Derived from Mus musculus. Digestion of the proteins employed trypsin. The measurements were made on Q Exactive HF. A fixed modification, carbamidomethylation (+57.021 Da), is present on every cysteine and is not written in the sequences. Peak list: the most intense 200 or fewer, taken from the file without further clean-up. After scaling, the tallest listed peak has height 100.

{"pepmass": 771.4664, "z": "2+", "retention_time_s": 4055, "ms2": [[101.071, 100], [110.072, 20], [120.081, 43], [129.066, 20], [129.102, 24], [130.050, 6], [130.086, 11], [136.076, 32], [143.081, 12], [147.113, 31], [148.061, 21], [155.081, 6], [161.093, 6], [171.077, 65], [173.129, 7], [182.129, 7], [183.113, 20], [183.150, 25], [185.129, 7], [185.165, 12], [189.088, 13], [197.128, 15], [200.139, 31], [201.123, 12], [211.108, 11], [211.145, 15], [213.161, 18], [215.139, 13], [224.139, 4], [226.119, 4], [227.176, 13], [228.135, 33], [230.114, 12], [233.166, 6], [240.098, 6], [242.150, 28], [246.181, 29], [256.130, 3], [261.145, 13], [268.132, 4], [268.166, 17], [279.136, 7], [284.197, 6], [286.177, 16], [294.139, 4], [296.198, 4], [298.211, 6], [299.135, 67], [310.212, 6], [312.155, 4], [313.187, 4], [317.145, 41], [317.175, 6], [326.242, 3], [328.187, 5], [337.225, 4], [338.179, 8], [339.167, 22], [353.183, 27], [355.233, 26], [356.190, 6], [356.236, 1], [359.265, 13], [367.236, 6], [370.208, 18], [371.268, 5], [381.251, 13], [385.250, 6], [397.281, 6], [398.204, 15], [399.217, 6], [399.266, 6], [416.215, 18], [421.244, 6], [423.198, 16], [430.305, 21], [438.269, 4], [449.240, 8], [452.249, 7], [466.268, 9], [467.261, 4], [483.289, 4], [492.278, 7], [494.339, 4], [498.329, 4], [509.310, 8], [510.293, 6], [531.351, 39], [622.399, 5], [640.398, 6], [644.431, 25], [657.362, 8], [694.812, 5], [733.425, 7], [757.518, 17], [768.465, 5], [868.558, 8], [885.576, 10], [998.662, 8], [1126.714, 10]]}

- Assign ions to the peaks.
  147.113 -> y1 +K; 246.181 -> y2 +V; 359.265 -> y3 +I; 430.305 -> y4 +A; 531.351 -> y5 +T; 644.431 -> y6 +L; 757.518 -> y7 +L; 885.576 -> y8 +Q; 998.662 -> y9 +L; 1126.714 -> y10 +Q; 189.088 -> b2 +ST; 317.145 -> b3 +Q; 416.215 -> b4 +V; 657.362 -> b6 +QL; 129.102 -> y1-H2O; 130.086 -> y1-NH3; 868.558 -> y8-NH3; 171.077 -> b2-H2O; 299.135 -> b3-H2O; 398.204 -> b4-H2O; 161.093 -> a2; 268.166 -> internal LTA-H2O; 284.197 -> internal AIV; 286.177 -> internal LTA; 355.233 -> internal LQL; 356.190 -> internal QVQ; 370.208 -> internal QLQ; 483.289 -> internal QLQL; 101.071 -> immonium Q; 356.236 -> internal LQL M+1

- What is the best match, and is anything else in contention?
  #1 STQVQLQLLTAIVK (confidence 0.99)

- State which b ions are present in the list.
  b2, b3, b4 and b6.

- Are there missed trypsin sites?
  Count: 0.

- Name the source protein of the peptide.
  AP-1 complex subunit beta-1 (Ap1b1, O35643), residues 477 to 490.